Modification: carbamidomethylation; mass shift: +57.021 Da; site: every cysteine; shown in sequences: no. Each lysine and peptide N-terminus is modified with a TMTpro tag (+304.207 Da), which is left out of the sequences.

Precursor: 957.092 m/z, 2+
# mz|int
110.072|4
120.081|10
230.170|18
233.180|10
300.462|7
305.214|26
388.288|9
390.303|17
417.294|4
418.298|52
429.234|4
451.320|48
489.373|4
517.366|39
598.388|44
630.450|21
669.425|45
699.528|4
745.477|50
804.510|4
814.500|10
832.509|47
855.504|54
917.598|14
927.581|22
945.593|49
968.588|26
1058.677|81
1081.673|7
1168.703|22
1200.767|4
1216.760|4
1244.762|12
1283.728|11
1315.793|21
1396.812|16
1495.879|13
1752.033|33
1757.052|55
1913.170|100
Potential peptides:
#1 LVLDSIIWAFK - almost certain
PTMs: only the fixed ones | Formula: C81[13C]14H151N15[15N]4O21 | Bond coverage: 10 of 10 | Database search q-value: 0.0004 | Protein: Exportin-1 (XPO1, A0A9F2KW87) | Location: 873-883 | Organism: Python bivittatus | Observed mass: 1912.169 Da | Order not shown by the fragments: none
Peak assignments:
451.320 y1
598.388 y2
669.425 y3
855.504 y4
968.588 y5
1081.673 y6
1168.703 y7
1283.728 y8
1396.812 y9
1495.879 y10
418.298 b1
517.366 b2
630.450 b3
745.477 b4
832.509 b5
945.593 b6
1058.677 b7
1244.762 b8
1315.793 b9
814.500 b5-H2O
927.581 b6-H2O
390.303 a1
489.373 a2
804.510 a5
917.598 a6
1216.760 a8
1913.170 p
429.234 internal-LDSI
120.081 imm F
305.214 intact tag

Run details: Source species: Python bivittatus. Recorded for this sample: material: heart ventricle tissue; mixed: pooled feeding timepoints (TMT multiplex). The peptides come from proteins digested with trypsin. The mass spectrometer was Q Exactive HF-X. Where isotope peaks gave a fragment's charge, it was converted to its singly charged m/z.